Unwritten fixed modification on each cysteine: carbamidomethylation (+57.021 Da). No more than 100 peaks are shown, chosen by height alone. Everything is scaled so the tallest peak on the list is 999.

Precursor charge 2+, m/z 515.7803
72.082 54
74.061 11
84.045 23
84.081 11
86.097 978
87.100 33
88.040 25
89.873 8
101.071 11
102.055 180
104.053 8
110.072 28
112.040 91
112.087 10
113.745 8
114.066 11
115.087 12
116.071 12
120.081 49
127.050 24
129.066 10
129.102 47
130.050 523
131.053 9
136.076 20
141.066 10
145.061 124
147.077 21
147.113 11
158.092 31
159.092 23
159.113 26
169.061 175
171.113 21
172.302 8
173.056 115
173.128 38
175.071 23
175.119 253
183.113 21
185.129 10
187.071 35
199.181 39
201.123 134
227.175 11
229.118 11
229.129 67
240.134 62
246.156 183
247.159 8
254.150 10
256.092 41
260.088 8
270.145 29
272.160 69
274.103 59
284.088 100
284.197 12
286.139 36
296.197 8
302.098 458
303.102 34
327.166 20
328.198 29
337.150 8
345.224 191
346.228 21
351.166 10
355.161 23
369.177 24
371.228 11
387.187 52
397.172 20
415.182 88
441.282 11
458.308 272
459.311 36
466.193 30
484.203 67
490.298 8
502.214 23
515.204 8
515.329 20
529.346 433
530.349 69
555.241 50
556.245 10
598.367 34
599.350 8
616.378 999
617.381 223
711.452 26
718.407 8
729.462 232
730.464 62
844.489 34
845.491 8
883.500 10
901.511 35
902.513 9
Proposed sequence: [Acetyl]-SGDLSALVAR (very high, 99%)
Modifications: acetylation on the N-terminus
Molecular formula: C43H75N13O16
Calculated monoisotopic mass: 1029.5455 Da
Error: +0.6 ppm
Share of listed intensity explained: 89%
Bonds covered: 9 of 9
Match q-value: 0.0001
Precursor neutral mass: 1029.546 Da
Residues whose order the peaks leave open: none
Fragment annotation:
y1 175.119
y2 246.156
y3 345.224
y4 458.308
y5 529.346
y6 616.378
y7 729.462
y8 844.489
y9 901.511
b1 130.050
b2 187.071
b3 302.098
b4 415.182
b5 502.214
y1-17 158.092
y2-17 229.129
y3-17 328.198
y4-17 441.282
y6-18 598.367
y6-17 599.350
y7-18 711.452
y9-18 883.500
b2-18 169.061
b3-18 284.088
b4-18 397.172
b5-18 484.203
b6-18 555.241
a1 102.055
a3 274.103
a4 387.187
int. GD-28 145.061
int. VA 171.113
int. GD 173.056
int. LS-28 173.128
int. LS-18 183.113
int. AL 185.129
int. LS 201.123
int. DL 229.118
int. LSA-18 254.150
int. LSA 272.160
int. ALV 284.197
int. GDL 286.139
int. SALV 371.228
imm. V 72.082
imm. L/I 86.097
imm. D 88.040
imm. R-17 112.087
imm. L/I+i 87.100
b1+i 131.053
y2+i 247.159
b3+i 303.102
y3+i 346.228
y4+i 459.311
y5+i 530.349
b6-18+i 556.245
y6+i 617.381
y7+i 730.464
y8+i 845.491
y9+i 902.513

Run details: enzyme=trypsin. Acquisition was done on Q Exactive.